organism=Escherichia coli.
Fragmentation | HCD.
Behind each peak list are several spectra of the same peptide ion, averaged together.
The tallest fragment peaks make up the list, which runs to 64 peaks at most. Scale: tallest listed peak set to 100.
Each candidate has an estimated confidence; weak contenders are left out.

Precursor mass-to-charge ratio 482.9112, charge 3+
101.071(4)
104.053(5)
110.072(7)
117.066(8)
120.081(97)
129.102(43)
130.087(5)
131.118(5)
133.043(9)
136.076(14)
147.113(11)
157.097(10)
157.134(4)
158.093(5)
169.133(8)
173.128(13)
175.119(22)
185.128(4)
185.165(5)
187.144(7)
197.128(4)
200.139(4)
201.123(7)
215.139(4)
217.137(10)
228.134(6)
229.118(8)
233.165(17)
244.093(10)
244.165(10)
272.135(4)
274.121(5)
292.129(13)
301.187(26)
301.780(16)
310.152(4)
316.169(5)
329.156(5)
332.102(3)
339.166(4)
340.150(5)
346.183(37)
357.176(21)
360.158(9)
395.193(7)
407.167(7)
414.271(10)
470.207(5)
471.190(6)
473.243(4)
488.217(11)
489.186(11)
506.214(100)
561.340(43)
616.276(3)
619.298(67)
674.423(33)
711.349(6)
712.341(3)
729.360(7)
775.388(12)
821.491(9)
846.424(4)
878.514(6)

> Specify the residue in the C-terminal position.
Arginine, i.e. R.

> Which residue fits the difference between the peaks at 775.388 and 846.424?
Gap: 71.036 | Match: alanine (A) | Residue mass: 71.037

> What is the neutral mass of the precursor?
Subtract 1.00728 from the m/z and multiply the result by 3: 1445.712 Da.

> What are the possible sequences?
QDLMLAGVIC(+57.02)GNR - 99%

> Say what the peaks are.
175.119 [y(1)]; 346.183 [y(3)]; 506.214 [y(4)]; 619.298 [y(5)]; 310.152 [y(5)++]; 775.388 [y(7)]; 846.424 [y(8)]; 244.093 [b(2)]; 357.176 [b(3)]; 488.217 [b(4)]; 729.360 [b(7)]; 158.093 [y(1)-NH3]; 272.135 [y(2)-NH3]; 329.156 [y(3)-NH3]; 489.186 [y(4)-NH3]; 339.166 [b(3)-H2O]; 340.150 [b(3)-NH3]; 470.207 [b(4)-H2O]; 471.190 [b(4)-NH3]; 711.349 [b(7)-H2O]; 101.071 [a(1)]; 129.102 [int(GV-CO)]; 157.097 [int(GV)]; 157.134 [int(LA-CO)]; 185.128 [int(LA)]; 201.123 [int(DL-CO)]; 228.134 [int(AGV)]; 229.118 [int(DL)]; 274.121 [int(IC(+57.02))]; 316.169 [int(MLA)]; 332.102 [int(C(+57.02)GN)]; 360.158 [int(DLM)]; 473.243 [int(DLML)]; 104.053 [Imm-M]; 133.043 [Imm-C(cam)]; 712.341 [b(7)-H2O 13C]

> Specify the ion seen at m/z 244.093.
m/z 244.093 represents b(2), namely the first 2 residues (QD), charge 1+.

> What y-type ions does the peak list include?
y1, y3, y4, y5, y7 and y8.

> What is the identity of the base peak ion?
Ion y(4) is the peak at m/z 506.214: the last 4 residues (CGNR), charge 1+.